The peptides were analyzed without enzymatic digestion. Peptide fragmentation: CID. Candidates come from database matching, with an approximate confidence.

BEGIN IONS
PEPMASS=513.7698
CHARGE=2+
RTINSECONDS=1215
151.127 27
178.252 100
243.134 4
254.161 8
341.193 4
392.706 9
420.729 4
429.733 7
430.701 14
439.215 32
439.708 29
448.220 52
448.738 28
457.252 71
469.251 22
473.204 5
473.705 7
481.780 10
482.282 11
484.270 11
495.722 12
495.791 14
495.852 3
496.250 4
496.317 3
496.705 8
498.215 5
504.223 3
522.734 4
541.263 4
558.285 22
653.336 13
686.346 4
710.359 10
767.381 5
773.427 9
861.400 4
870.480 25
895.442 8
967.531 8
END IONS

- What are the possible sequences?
  SPRQPSGGQI [secure]

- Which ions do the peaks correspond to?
  243.134 y2-NH3, 341.193 b3, 439.215 b9-H2O²⁺, 439.708 b9-NH3²⁺, 448.220 b9²⁺, 469.251 b4, 541.263 y6-NH3, 558.285 y6, 653.336 b6, 686.346 y7, 710.359 b7, 767.381 b8, 895.442 b9

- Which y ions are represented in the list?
  y6 and y7.

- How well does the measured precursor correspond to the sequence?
  Error in ppm: -0.3 (calculated m/z 513.7700).

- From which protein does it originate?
  AT-rich interactive domain-containing protein 1A (ARID1A, O14497), residues 772 to 781.

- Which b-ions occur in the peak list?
  b3, b4, b6, b7, b8 and b9.